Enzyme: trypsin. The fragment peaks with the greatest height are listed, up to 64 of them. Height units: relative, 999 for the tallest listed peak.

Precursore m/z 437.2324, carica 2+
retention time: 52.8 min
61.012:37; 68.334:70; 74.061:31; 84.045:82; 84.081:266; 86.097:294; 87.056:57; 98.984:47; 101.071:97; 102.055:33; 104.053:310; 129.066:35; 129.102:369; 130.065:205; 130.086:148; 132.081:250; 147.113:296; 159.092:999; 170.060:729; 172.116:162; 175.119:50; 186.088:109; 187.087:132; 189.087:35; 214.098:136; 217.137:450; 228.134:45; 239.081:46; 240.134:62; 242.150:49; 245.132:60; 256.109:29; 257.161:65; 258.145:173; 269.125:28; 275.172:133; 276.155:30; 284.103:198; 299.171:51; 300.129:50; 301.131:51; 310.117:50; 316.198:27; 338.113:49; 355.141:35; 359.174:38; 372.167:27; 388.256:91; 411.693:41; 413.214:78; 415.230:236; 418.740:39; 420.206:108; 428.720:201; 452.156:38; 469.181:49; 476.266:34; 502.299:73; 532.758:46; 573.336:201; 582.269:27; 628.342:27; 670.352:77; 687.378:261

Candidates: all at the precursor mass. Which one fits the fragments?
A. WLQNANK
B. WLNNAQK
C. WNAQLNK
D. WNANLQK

WNANLQK, choice D. Matching b and y ions: 2 for A, 3 for B, 6 for C and 8 for D.

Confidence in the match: almost certain, 99%
Annotated peaks:
  84.045 immonium Q-NH3
  84.081 immonium K-NH3
  86.097 immonium L/I
  87.056 immonium N
  101.071 immonium Q
  129.102 y1-H2O
  130.086 y1-NH3
  147.113 y1
  159.092 immonium W
  257.161 y2-H2O
  258.145 y2-NH3
  275.172 y2
  284.103 b2-NH3
  299.171 int(ANL)
  300.129 int(NAN)
  301.131 b2
  355.141 b3-NH3
  372.167 b3
  388.256 y3
  413.214 int(NANL)
  428.720 precursor-NH3^2
  469.181 b4-NH3
  502.299 y4
  573.336 y5
  582.269 b5-NH3
  670.352 y6-NH3
  687.378 y6